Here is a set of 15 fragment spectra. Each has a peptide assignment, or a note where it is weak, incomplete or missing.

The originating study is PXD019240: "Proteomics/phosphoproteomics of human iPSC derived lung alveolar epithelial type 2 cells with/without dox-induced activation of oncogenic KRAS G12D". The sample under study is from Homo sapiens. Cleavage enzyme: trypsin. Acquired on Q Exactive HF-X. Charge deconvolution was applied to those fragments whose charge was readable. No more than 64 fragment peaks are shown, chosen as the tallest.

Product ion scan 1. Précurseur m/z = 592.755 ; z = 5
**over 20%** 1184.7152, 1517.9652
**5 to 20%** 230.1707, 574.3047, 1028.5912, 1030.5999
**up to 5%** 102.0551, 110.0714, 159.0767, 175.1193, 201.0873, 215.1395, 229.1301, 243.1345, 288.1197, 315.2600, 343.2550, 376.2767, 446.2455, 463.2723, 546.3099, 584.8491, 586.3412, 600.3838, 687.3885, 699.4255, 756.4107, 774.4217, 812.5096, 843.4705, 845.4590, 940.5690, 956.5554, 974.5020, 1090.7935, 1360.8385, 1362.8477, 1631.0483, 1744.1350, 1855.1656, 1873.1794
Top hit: [TMT6plex]-ESQISAEIELLPTNDK[TMT6plex]K[TMT6plex]K[TMT6plex]
Estimated confidence: 0.99
Also possible: none close
Mods: a TMT 6/10/11-plex tag on the N-terminus, a TMT 6/10/11-plex tag on K16, a TMT 6/10/11-plex tag on K17 and a TMT 6/10/11-plex tag on K18
Intensity explained: 36%
Cleavages seen: 12 of 17
Residues whose order the peaks leave open: E1-S2, P12-D15
Matched peaks: imm E (102.0551), int(SA) (159.0767), int(AE) (201.0873), int(EI-28) (215.1395), tag ion (230.1707), int(EI) (243.1345), int(SAE) (288.1197), y1 (376.2767), b2 (446.2455), a3 (546.3099), b3 (574.3047), b4 (687.3885), b5-18 (756.4107), b5 (774.4217), b6 (845.4590), b7 (974.5020), y3 (1090.7935), y7 (1517.9652), y8 (1631.0483), y9 (1744.1350), y10-18 (1855.1656), y10 (1873.1794)

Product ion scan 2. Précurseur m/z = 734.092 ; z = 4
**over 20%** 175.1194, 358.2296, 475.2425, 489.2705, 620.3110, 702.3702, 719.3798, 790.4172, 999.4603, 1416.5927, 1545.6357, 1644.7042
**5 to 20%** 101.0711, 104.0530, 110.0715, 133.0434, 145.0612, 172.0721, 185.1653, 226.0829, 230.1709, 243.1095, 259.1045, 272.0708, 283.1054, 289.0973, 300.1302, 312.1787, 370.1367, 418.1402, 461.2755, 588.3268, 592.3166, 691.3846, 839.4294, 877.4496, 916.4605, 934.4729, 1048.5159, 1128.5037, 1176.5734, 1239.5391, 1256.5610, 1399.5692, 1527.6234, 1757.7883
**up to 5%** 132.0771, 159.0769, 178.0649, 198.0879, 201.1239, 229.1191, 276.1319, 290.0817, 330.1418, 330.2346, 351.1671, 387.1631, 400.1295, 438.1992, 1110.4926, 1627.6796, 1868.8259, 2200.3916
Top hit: [TMT6plex]-QMMVASGNQLVEC[Carbamidomethyl]QEC[Carbamidomethyl]HNLYHR
Estimated confidence: 0.99
Also possible: none close
Mods: a TMT 6/10/11-plex tag on the N-terminus, carbamidomethylation on C13 and carbamidomethylation on C16
Intensity explained: 94%
Cleavages seen: 21 of 21
Residues whose order the peaks leave open: none
Matched peaks: imm Q (101.0711), imm M (104.0530), imm H (110.0715), imm C(cam) (133.0434), int(SG) (145.0612), int(AS) (159.0769), int(GN) (172.0721), y1 (175.1194), int(VE-28) (201.1239), int(VE) (229.1191), tag ion (230.1709), int(NQ) (243.1095), int(SGN) (259.1045), int(EC[Carbamidomethyl]-18) (272.0708), int(C[Carbamidomethyl]Q) (289.0973), int(EC[Carbamidomethyl]) (290.0817), int(GNQ) (300.1302), y2 (312.1787), int(ASGN) (330.1418), a1 (330.2346), b1 (358.2296), int(SGNQ) (387.1631), int(EC[Carbamidomethyl]Q-18) (400.1295), int(EC[Carbamidomethyl]Q) (418.1402), a2 (461.2755), y3 (475.2425), b2 (489.2705), y4 (588.3268), a3 (592.3166), b3 (620.3110), a4 (691.3846), y5 (702.3702), b4 (719.3798), b5 (790.4172), y6 (839.4294), b6 (877.4496), b7-18 (916.4605), b7 (934.4729), y7 (999.4603), b8 (1048.5159), y8-18 (1110.4926), y8 (1128.5037), b9 (1176.5734), y9-17 (1239.5391), y9 (1256.5610), y10-17 (1399.5692), y10 (1416.5927), y11-18 (1527.6234), y11 (1545.6357), y12-17 (1627.6796), y12 (1644.7042), y13 (1757.7883), y14-17 (1868.8259)

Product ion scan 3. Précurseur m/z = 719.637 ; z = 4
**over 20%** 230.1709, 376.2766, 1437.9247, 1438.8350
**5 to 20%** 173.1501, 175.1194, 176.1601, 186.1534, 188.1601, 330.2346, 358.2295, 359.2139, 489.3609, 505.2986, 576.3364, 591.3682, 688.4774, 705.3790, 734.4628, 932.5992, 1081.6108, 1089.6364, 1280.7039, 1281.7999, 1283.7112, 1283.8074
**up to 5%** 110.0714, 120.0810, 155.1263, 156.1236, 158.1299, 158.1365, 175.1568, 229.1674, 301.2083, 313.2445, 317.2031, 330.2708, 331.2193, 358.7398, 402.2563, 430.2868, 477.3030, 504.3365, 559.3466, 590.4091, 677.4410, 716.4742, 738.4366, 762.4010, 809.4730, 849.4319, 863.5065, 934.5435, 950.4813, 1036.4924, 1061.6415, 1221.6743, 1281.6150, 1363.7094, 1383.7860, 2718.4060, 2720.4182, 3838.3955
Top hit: [TMT6plex]-EK[TMT6plex]PFEC[Carbamidomethyl]NEC[Carbamidomethyl]GK[TMT6plex]AFSQK[TMT6plex]
Estimated confidence: 0.99
Also possible: none close
Mods: a TMT 6/10/11-plex tag on the N-terminus, a TMT 6/10/11-plex tag on K2, carbamidomethylation on C6, carbamidomethylation on C9, a TMT 6/10/11-plex tag on K11 and a TMT 6/10/11-plex tag on K16
Intensity explained: 38%
Cleavages seen: 10 of 15
Residues whose order the peaks leave open: P3-E5, C6-N7, C9-K11
Matched peaks: imm F (120.0810), tag ion (230.1709), a1 (331.2193), b2^2 (358.7398), b1 (359.2139), y1 (376.2766), y2 (504.3365), y3 (591.3682), a2 (688.4774), b2 (716.4742), y4 (738.4366), b13^3 (762.4010), y5 (809.4730), a5 (1061.6415), b5 (1089.6364), b7 (1363.7094), y8 (1383.7860)

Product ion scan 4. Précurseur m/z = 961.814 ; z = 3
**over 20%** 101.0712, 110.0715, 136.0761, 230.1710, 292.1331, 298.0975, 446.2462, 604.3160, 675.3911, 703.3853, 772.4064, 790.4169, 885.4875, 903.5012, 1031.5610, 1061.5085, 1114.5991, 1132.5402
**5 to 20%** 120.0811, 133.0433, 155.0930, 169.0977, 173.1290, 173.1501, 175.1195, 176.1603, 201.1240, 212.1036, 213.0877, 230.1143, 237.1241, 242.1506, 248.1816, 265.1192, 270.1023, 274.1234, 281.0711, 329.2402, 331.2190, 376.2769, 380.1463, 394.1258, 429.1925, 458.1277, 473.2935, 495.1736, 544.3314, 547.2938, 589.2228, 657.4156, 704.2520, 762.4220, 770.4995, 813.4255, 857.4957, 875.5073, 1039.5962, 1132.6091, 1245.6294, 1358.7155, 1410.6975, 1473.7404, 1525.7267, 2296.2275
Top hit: [TMT6plex]-TDTGVSLQTYDDLLAK[TMT6plex]DC[Carbamidomethyl]HC[Carbamidomethyl]I
Estimated confidence: 0.99
Also possible: none close
Mods: a TMT 6/10/11-plex tag on the N-terminus, a TMT 6/10/11-plex tag on K16, carbamidomethylation on C18 and carbamidomethylation on C20
Intensity explained: 90%
Cleavages seen: 18 of 20
Residues whose order the peaks leave open: Y10-D11, C20-I21
Matched peaks: imm Q (101.0712), imm H (110.0715), imm C(cam) (133.0433), imm Y (136.0761), int(SL-28) (173.1290), int(SL) (201.1240), int(QT-18) (212.1036), int(QT) (230.1143), tag ion (230.1710), int(TY-28) (237.1241), int(LQ) (242.1506), int(TY) (265.1192), int(C[Carbamidomethyl]H-28) (270.1023), y2-18 (274.1234), y2 (292.1331), int(C[Carbamidomethyl]H) (298.0975), b1 (331.2190), int(TYD) (380.1463), int(YDD) (394.1258), y3 (429.1925), b2 (446.2462), int(C[Carbamidomethyl]HC[Carbamidomethyl]) (458.1277), int(K[TMT6plex]D) (473.2935), int(TYDD) (495.1736), int(AK[TMT6plex]D) (544.3314), b3 (547.2938), y4 (589.2228), b4 (604.3160), int(LAK[TMT6plex]D) (657.4156), a5 (675.3911), b5 (703.3853), y5 (704.2520), a6 (762.4220), b6-18 (772.4064), b6 (790.4169), a7 (875.5073), b7-18 (885.4875), b7 (903.5012), b8 (1031.5610), y6 (1061.5085), b9-18 (1114.5991), y7 (1132.5402), b9 (1132.6091), y8 (1245.6294), y9 (1358.7155), b11 (1410.6975), y10 (1473.7404), b12 (1525.7267)

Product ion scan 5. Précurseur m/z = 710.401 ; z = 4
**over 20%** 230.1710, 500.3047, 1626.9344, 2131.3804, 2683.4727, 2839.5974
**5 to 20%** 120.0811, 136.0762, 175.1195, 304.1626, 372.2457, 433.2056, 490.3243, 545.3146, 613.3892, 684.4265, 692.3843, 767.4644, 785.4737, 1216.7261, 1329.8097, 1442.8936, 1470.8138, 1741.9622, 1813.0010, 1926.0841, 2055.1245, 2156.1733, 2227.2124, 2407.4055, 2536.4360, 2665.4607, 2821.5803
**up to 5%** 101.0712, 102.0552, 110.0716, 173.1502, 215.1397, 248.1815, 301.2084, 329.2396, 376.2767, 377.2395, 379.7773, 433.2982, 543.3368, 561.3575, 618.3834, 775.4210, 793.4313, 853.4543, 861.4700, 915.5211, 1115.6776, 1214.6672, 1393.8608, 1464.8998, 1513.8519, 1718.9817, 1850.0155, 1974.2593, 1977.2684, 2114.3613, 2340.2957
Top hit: [TMT6plex]-AAQLATEIADIK[TMT6plex]SK[TMT6plex]YDEER
Estimated confidence: 0.99
Also possible: none close
Mods: a TMT 6/10/11-plex tag on the N-terminus, a TMT 6/10/11-plex tag on K12 and a TMT 6/10/11-plex tag on K14
Intensity explained: 25%
Cleavages seen: 9 of 18
Residues whose order the peaks leave open: E7-D16
Matched peaks: imm Q (101.0712), imm E (102.0552), imm Y (136.0762), y1 (175.1195), tag ion (230.1710), b1 (301.2084), y2 (304.1626), b2 (372.2457), y3 (433.2056), b3 (500.3047), b4 (613.3892), b5 (684.4265), b6-18 (767.4644), b6 (785.4737)

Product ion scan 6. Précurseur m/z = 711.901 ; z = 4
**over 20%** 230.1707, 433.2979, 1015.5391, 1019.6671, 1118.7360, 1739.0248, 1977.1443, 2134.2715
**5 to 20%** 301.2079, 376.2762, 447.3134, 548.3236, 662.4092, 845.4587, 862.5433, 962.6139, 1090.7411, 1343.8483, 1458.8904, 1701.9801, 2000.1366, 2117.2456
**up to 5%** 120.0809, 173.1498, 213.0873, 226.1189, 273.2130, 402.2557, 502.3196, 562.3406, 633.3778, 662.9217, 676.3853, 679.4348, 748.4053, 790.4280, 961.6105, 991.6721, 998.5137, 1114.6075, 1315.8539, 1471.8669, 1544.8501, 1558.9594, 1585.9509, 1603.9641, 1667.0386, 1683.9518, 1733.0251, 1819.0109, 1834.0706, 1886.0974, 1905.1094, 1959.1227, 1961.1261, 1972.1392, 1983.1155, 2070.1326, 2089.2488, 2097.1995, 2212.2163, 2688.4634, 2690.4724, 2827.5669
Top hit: [TMT6plex]-VELK[TMT6plex]GTVRPANDFNPDADAK[TMT6plex]
Estimated confidence: 0.90
Also possible: none close
Mods: a TMT 6/10/11-plex tag on the N-terminus, a TMT 6/10/11-plex tag on K4 and a TMT 6/10/11-plex tag on K20
Intensity explained: 20%
Cleavages seen: 8 of 19
Residues whose order the peaks leave open: V1-D12
Matched peaks: imm F (120.0809), tag ion (230.1707), y1 (376.2762), y2 (447.3134), y3 (562.3406), y4 (633.3778), b8-17^2 (662.9217), y5 (748.4053), y6 (845.4587), b12 (1739.0248), b13 (1886.0974), a14 (1972.1392), b14-17 (1983.1155), b14 (2000.1366), b15 (2097.1995), b16 (2212.2163)

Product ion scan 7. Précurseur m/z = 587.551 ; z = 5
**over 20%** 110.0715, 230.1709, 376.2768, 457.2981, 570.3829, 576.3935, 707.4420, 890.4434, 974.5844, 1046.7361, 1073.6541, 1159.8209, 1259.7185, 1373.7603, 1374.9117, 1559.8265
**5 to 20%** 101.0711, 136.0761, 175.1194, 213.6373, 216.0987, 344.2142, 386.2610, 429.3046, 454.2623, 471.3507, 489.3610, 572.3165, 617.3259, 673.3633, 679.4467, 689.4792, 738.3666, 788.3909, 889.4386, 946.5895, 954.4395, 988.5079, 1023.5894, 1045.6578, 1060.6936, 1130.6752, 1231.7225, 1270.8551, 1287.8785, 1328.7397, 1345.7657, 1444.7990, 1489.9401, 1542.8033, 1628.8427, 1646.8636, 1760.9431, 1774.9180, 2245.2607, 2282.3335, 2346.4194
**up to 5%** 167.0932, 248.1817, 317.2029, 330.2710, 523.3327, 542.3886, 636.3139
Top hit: [TMT6plex]-SHYK[TMT6plex]VGENADSQIK[TMT6plex]LSIK[TMT6plex]
Estimated confidence: 0.99
Also possible: none close
Mods: a TMT 6/10/11-plex tag on the N-terminus, a TMT 6/10/11-plex tag on K4, a TMT 6/10/11-plex tag on K14 and a TMT 6/10/11-plex tag on K18
Intensity explained: 65%
Cleavages seen: 17 of 17
Residues whose order the peaks leave open: none
Matched peaks: imm Q (101.0711), imm H (110.0715), imm Y (136.0761), int(SQ) (216.0987), tag ion (230.1709), b1 (317.2029), y1 (376.2768), b2 (454.2623), y2-18 (471.3507), y2 (489.3610), y3 (576.3935), b3 (617.3259), y8-17^2 (679.4467), y4 (689.4792), a4 (946.5895), b4 (974.5844), a5 (1045.6578), y5 (1046.7361), b5 (1073.6541), b6 (1130.6752), y6 (1159.8209), a7 (1231.7225), b7 (1259.7185), y7-17 (1270.8551), y7 (1287.8785), a8 (1345.7657), b8 (1373.7603), y8 (1374.9117), b9 (1444.7990), y9 (1489.9401), b10-17 (1542.8033), b10 (1559.8265), b11-18 (1628.8427), b11 (1646.8636), b12 (1774.9180), b14 (2245.2607)

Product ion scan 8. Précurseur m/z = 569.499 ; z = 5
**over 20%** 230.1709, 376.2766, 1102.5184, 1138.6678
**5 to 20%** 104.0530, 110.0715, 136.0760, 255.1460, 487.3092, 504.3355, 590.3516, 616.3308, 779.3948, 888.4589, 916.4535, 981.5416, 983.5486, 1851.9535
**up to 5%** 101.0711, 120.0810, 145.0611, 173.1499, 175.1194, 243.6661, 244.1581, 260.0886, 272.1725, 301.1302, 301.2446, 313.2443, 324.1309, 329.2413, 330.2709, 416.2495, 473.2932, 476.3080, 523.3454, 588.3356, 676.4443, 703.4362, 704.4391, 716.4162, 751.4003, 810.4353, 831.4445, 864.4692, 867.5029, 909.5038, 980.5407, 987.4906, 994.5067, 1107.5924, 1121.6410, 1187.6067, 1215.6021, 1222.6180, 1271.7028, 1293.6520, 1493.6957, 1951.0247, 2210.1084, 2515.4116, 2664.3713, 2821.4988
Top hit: [TMT6plex]-WAEYHADIYDK[TMT6plex]VSGDMQK[TMT6plex]
Estimated confidence: 0.99
Also possible: none close
Mods: a TMT 6/10/11-plex tag on the N-terminus, a TMT 6/10/11-plex tag on K11 and a TMT 6/10/11-plex tag on K18
Intensity explained: 50%
Cleavages seen: 10 of 17
Residues whose order the peaks leave open: A2-E3, Y9-D10, K11-M16
Matched peaks: imm Q (101.0711), imm M (104.0530), imm H (110.0715), imm Y (136.0760), int(SG) (145.0611), tag ion (230.1709), y2-17^2 (244.1581), int(SGD) (260.0886), int(YH) (301.1302), int(HAD) (324.1309), y1 (376.2766), b1 (416.2495), int(DK[TMT6plex]) (473.2932), y2-17 (487.3092), y2 (504.3355), a3 (588.3356), b3 (616.3308), a4 (751.4003), b4 (779.3948), a5 (888.4589), b5 (916.4535), b6 (987.4906), b7 (1102.5184), a8 (1187.6067), b8 (1215.6021), b10 (1493.6957)

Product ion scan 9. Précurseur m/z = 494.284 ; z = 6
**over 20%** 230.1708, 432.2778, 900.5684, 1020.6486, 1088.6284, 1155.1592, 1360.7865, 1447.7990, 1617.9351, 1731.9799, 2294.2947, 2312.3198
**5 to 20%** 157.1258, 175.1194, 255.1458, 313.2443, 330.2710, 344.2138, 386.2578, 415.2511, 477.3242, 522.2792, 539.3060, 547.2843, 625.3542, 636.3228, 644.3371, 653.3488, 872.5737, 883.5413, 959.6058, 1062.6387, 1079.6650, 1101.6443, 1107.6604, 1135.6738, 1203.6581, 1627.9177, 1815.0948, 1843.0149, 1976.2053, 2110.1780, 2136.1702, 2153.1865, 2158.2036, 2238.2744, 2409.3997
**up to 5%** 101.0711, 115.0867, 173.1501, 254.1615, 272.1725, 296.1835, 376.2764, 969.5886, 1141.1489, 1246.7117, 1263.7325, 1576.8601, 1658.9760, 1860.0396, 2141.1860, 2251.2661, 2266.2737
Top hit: [TMT6plex]-NAQK[TMT6plex]SNQNGK[TMT6plex]DSK[TMT6plex]PSSTPR
Estimated confidence: 0.99
Also possible: none close
Mods: a TMT 6/10/11-plex tag on the N-terminus, a TMT 6/10/11-plex tag on K4, a TMT 6/10/11-plex tag on K10 and a TMT 6/10/11-plex tag on K13
Intensity explained: 39%
Cleavages seen: 12 of 18
Residues whose order the peaks leave open: Q3-K4, S5-N6, G9-K10, S12-K13, S15-T17
Matched peaks: imm Q (101.0711), y1 (175.1194), tag ion (230.1708), y2-18 (254.1615), y2-17 (255.1458), y2 (272.1725), b1 (344.2138), b2 (415.2511), y5 (547.2843), y6 (644.3371), a4 (872.5737), b4-17 (883.5413), b4 (900.5684), b5-18 (969.5886), y8 (1088.6284), b6 (1101.6443), y9 (1203.6581), y11 (1617.9351), y12 (1731.9799), y13-17 (1843.0149), y13 (1860.0396)

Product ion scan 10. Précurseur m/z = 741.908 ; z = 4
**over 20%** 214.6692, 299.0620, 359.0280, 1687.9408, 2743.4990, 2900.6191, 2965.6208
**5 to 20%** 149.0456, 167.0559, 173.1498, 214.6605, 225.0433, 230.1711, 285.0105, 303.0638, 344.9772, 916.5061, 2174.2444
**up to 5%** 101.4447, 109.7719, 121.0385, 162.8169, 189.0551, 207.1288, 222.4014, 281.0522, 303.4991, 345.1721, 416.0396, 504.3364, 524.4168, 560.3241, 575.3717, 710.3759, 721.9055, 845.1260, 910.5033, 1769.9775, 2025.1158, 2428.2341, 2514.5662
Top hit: [TMT6plex]-LM[Oxidation]GEDEK[TMT6plex]PAAK[TMT6plex]ENSEGAGAK[TMT6plex]
Estimated confidence: 0.60
Also possible: none close
Matched peaks: tag ion (230.1711), y3 (504.3364), y4 (575.3717), y13 (1687.9408), y15 (2174.2444)

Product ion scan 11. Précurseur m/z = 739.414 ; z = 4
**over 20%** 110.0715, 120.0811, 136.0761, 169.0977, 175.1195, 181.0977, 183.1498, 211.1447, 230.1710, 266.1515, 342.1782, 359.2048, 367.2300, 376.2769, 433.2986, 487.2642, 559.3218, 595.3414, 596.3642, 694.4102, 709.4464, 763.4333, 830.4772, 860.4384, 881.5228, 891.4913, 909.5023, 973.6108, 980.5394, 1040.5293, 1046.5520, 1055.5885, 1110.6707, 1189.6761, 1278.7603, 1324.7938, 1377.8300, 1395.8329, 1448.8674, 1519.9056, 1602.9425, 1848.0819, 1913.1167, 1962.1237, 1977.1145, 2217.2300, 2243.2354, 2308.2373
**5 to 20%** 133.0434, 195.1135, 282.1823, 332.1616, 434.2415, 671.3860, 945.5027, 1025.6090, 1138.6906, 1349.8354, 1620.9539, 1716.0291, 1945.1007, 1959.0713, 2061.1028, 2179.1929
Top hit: [TMT6plex]-HVEVSQAPLPPAPAYLSSPLALPSQR
Estimated confidence: 0.90
Also possible: none close
Mods: a TMT 6/10/11-plex tag on the N-terminus
Intensity explained: 32%
Cleavages seen: 10 of 25
Residues whose order the peaks leave open: V2-E3, S5-Q6, P8-L16, P19-L20, A21-L22, P23-Q25
Matched peaks: imm H (110.0715), imm Y (136.0761), y1 (175.1195), tag ion (230.1710), int(PPA) (266.1515), int(APL) (282.1823), int(PAY) (332.1616), b1 (367.2300), int(PPAPA) (434.2415), y4 (487.2642), b3 (595.3414), y6 (671.3860), b4 (694.4102), b5-18 (763.4333), y8 (881.5228), b6-18 (891.4913), b6 (909.5023), b7 (980.5394), y10 (1055.5885), y22-18 (2243.2354)

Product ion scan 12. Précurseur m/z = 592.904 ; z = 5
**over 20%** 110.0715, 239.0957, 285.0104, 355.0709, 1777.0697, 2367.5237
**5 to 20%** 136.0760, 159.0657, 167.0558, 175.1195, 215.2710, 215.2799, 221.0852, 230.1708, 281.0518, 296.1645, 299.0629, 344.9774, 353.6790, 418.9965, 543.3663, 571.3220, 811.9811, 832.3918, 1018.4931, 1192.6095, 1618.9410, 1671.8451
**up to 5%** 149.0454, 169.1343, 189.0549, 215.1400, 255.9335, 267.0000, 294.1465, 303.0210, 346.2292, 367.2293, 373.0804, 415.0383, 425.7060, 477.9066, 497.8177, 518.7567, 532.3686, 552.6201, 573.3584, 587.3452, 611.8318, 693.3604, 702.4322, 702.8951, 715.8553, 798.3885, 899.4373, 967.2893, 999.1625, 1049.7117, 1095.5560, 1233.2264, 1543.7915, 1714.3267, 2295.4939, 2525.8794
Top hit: [TMT6plex]-HHSDGSVSLSGHLQPPPVTTEQHGAR
Estimated confidence: 0.99
Also possible: none close
Mods: a TMT 6/10/11-plex tag on the N-terminus
Intensity explained: 25%
Cleavages seen: 13 of 25
Residues whose order the peaks leave open: H2-S3, G5-S6, V7-S8, L9-H12, P17-V18, T20-A25
Matched peaks: imm H (110.0715), y1 (175.1195), tag ion (230.1708), b3^2 (296.1645), b4^2 (353.6790), b1 (367.2293), b6^2 (425.7060), b8^2 (518.7567), b12^2 (715.8553), y7 (798.3885), b6-18 (832.3918), y8 (899.4373), b8-18 (1018.4931), y10 (1095.5560), y11 (1192.6095), b13 (1543.7915), b14 (1671.8451)

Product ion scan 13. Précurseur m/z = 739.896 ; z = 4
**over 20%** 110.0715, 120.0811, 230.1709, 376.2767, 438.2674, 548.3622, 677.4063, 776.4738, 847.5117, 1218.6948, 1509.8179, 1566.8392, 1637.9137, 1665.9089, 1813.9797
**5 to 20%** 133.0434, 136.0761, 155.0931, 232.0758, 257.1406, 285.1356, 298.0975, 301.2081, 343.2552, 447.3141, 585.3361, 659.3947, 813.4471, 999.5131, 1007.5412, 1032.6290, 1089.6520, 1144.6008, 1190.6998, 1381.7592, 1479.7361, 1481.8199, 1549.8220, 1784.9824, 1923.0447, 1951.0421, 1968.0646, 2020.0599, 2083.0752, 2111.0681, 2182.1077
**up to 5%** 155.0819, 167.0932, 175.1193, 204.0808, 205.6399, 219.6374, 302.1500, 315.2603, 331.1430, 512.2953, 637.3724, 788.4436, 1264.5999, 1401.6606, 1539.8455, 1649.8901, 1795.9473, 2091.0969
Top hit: [TMT6plex]-LMNSK[TMT6plex]GEYQGVFHC[Carbamidomethyl]AVETAK[TMT6plex]
Estimated confidence: 0.99
Also possible: none close
Mods: a TMT 6/10/11-plex tag on the N-terminus, a TMT 6/10/11-plex tag on K5, carbamidomethylation on C14 and a TMT 6/10/11-plex tag on K20
Intensity explained: 73%
Cleavages seen: 16 of 19
Residues whose order the peaks leave open: M2-K5
Matched peaks: imm H (110.0715), imm F (120.0811), imm C(cam) (133.0434), imm Y (136.0761), int(C[Carbamidomethyl]A-28) (204.0808), tag ion (230.1709), int(C[Carbamidomethyl]A) (232.0758), int(FH-28) (257.1406), int(FH) (285.1356), int(HC[Carbamidomethyl]) (298.0975), a1 (315.2603), int(C[Carbamidomethyl]AV) (331.1430), b1 (343.2552), y1 (376.2767), y2 (447.3141), y3 (548.3622), y4-18 (659.3947), y4 (677.4063), y5 (776.4738), y6 (847.5117), y7 (1007.5412), b5 (1032.6290), b6 (1089.6520), y8 (1144.6008), a7 (1190.6998), b7 (1218.6948), b8 (1381.7592), a9 (1481.8199), b9 (1509.8179), b10-17 (1549.8220), b10 (1566.8392), a11 (1637.9137), b11 (1665.9089), b12-17 (1795.9473)

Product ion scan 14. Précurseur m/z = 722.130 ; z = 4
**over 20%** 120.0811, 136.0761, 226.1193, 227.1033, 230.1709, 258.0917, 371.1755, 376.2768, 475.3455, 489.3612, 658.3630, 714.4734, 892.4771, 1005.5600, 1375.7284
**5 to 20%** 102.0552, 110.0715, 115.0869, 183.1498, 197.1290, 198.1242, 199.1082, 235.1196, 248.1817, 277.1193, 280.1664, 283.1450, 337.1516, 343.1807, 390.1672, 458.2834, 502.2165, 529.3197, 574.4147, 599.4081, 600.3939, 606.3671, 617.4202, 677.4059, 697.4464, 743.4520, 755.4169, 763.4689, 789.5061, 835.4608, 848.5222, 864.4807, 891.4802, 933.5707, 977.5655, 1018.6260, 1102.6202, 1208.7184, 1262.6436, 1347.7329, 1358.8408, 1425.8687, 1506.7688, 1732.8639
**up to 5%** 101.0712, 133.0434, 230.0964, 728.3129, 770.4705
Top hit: [TMT6plex]-DIAEPHIPC[Carbamidomethyl]LMPEYFEPQIK[TMT6plex]
Estimated confidence: 0.99
Also possible: none close
Mods: a TMT 6/10/11-plex tag on the N-terminus, carbamidomethylation on C9 and a TMT 6/10/11-plex tag on K20
Intensity explained: 81%
Cleavages seen: 15 of 19
Residues whose order the peaks leave open: D1-I2, P12-E13, Y14-E16
Matched peaks: imm Q (101.0712), imm E (102.0552), imm H (110.0715), imm F (120.0811), imm C(cam) (133.0434), imm Y (136.0761), int(PQ-28) (198.1242), int(EP-28) (199.1082), int(PQ) (226.1193), int(EP) (227.1033), int(PC[Carbamidomethyl]-28) (230.0964), tag ion (230.1709), int(PH) (235.1196), int(PC[Carbamidomethyl]) (258.0917), int(FE) (277.1193), int(IPC[Carbamidomethyl]) (371.1755), y1 (376.2768), int(PEY) (390.1672), b2 (458.2834), y2 (489.3612), int(PC[Carbamidomethyl]LM) (502.2165), b3 (529.3197), y3-18 (599.4081), y3-17 (600.3939), y3 (617.4202), b4 (658.3630), y4-17 (697.4464), y4 (714.4734), int(PC[Carbamidomethyl]LMPE) (728.3129), b5 (755.4169), a6 (864.4807), b6 (892.4771), a7 (977.5655), b7 (1005.5600), b8 (1102.6202), b9 (1262.6436), a10 (1347.7329), b10 (1375.7284), b11 (1506.7688), b13 (1732.8639)

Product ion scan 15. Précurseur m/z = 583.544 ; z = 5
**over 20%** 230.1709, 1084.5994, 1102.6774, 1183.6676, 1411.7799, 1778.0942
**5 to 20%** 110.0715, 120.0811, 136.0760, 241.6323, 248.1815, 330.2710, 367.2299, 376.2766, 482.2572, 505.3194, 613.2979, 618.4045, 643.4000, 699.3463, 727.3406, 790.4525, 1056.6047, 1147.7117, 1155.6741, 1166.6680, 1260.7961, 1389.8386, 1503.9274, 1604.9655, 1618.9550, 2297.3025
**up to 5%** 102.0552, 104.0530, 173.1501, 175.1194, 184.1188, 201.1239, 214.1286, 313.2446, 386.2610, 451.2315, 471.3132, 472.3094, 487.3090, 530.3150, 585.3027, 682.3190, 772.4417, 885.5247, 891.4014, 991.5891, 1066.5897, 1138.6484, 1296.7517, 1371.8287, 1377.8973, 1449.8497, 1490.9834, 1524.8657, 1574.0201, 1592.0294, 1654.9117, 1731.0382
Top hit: [TMT6plex]-HDMNK[TMT6plex]VLDLELK[TMT6plex]GDIEK[TMT6plex]
Estimated confidence: 0.99
Also possible: none close
Mods: a TMT 6/10/11-plex tag on the N-terminus, a TMT 6/10/11-plex tag on K5, a TMT 6/10/11-plex tag on K12 and a TMT 6/10/11-plex tag on K17
Intensity explained: 71%
Cleavages seen: 15 of 16
Residues whose order the peaks leave open: G13-D14
Matched peaks: imm E (102.0552), imm M (104.0530), imm H (110.0715), b1^2 (184.1188), tag ion (230.1709), b2^2 (241.6323), b1 (367.2299), y1 (376.2766), int(NK[TMT6plex]) (472.3094), b2 (482.2572), y2-18 (487.3090), y2 (505.3194), int(K[TMT6plex]GD) (530.3150), a3 (585.3027), b3 (613.2979), y3 (618.4045), int(LK[TMT6plex]GD) (643.4000), a4 (699.3463), b4 (727.3406), y5-18 (772.4417), y5 (790.4525), a5 (1056.6047), b5-18 (1066.5897), b5 (1084.5994), y6 (1147.7117), a6 (1155.6741), b6 (1183.6676), y7 (1260.7961), b7 (1296.7517), y8-18 (1371.8287), y8 (1389.8386), b8 (1411.7799), b9 (1524.8657), y11 (1731.0382)